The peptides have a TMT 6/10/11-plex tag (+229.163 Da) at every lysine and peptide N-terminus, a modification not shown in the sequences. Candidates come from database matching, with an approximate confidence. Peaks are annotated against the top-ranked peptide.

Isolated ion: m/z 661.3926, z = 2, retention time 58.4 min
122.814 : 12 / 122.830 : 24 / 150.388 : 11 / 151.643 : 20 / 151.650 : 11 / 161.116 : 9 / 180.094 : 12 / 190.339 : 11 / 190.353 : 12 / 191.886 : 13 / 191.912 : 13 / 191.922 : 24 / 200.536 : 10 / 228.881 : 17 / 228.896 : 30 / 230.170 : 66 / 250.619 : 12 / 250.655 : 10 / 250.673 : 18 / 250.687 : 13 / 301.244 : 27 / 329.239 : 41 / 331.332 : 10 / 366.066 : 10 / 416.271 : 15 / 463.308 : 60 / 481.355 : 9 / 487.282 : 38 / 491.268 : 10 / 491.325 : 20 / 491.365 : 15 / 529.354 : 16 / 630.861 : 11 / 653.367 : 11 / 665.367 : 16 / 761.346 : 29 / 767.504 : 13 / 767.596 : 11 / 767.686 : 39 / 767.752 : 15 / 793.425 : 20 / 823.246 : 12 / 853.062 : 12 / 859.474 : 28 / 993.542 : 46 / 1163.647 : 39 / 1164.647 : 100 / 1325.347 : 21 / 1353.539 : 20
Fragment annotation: 230.17 is tag ion | 301.24 is a1 | 329.24 is b1 | 416.27 is b2 | 463.31 is y2 | 529.35 is b3 | 665.37 is y4 | 793.43 is y5 | 859.47 is b6 | 993.54 is y7
Best match: VSLQSDSK [high, 99%]
Mods: only the fixed ones
Calculated monoisotopic mass: 1320.7655 Da
Error: +3.9 ppm
Matched intensity: 32%

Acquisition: The sample analysed here came from Lacticaseibacillus rhamnosus. Recorded for this sample: strain: BS-Pro-8 (KCTC 15876BP); material: bacterial vesicles (extracellular vesicles and cell-derived vesicles, pooled); method: TMT 6-plex, nano-LC C18, Orbitrap Exploris 480; tmt channels: extracellular vesicles and cell-derived vesicles. The peptides result from digestion with trypsin. Method used for fragmentation: HCD.